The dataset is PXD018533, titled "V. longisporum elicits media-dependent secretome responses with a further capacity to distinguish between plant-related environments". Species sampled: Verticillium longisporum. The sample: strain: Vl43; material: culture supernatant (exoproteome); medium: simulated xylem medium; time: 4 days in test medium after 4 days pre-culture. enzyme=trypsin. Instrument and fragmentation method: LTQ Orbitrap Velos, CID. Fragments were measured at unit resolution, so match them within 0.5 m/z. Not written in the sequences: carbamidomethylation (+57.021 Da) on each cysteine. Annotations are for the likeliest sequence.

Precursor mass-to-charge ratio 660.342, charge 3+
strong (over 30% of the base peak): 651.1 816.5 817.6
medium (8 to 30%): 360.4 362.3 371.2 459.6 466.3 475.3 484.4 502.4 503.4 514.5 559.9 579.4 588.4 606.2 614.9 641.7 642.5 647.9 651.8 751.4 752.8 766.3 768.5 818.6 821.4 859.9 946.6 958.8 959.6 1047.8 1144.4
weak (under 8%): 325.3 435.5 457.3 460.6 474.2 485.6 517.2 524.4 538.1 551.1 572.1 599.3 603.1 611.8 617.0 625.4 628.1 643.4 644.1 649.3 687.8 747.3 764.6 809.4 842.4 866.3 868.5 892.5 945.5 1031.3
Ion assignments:
| m/z | ion |
|---|---|
| 362.3 | y3 |
| 475.3 | y4 |
| 588.4 | y5 |
| 751.4 | y6 |
| 817.6 | y14²⁺ |
| 868.5 | y15²⁺ |
| 614.9 | b12²⁺ |
| 752.8 | b14²⁺ |
| 457.3 | y4-H2O |
| 579.4 | b11²⁺ or y15³⁺ |
| 768.5 | y13²⁺ or b8-H2O |
Top candidate: AGDTVDNLNKEAYLLNTK
Est. probability: 99%
Modified residues: none
Precursor neutral mass: 1978.004 Da
Order not shown by the fragments: A1-D3, V5-A12, N16-K18